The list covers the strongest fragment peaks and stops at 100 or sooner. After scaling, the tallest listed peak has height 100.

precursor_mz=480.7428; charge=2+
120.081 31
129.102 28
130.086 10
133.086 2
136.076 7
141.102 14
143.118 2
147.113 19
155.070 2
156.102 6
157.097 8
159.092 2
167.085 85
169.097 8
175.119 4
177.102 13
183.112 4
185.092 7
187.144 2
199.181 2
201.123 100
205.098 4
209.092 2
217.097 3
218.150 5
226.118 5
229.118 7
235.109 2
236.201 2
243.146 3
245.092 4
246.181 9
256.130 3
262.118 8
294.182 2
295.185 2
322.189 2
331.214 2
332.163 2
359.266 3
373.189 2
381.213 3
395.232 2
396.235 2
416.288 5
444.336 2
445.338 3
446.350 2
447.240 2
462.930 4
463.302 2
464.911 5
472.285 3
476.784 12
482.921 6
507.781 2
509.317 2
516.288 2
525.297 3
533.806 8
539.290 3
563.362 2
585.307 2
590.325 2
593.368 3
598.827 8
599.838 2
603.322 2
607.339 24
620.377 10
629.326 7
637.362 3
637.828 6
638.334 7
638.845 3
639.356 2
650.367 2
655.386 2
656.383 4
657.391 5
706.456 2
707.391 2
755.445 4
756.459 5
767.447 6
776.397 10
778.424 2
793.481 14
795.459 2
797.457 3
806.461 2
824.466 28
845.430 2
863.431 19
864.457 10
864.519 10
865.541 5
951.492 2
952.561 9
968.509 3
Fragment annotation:
  147.113 y_1 +K
  218.150 y_2 +A
  381.213 y_3 +Y
  629.326 y_5 +FT
  776.397 y_6 +F
  863.431 y_7 +S
  185.092 b_2 +PS
  332.163 b_3 +F
  129.102 y_1-H2O
  130.086 y_1-NH3
  201.123 y_2-NH3
  157.097 a_2
  120.081 Imm-F
  136.076 Imm-Y
Proposed peptide: PSFFTYAK
ID confidence: very strong
Modified residues: none; Elemental formula: C48H65N9O12; Calculated mass: 959.4753 Da; Explained intensity: 35%; Bond coverage: 6 of 7; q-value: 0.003; Source protein: Mitochondrial carrier homolog 1 (MTCH1, Q9NZJ7); Neutral mass: 959.471 Da; Specificity: one end was not made by the enzyme

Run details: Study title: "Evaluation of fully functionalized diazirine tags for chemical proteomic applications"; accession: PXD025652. Sampled organism(s): Homo sapiens. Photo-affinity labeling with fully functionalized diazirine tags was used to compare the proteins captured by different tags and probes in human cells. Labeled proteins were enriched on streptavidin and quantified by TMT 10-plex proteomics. The protease used was trypsin. Acquisition details: instrument Orbitrap Fusion Lumos, fragmentation HCD.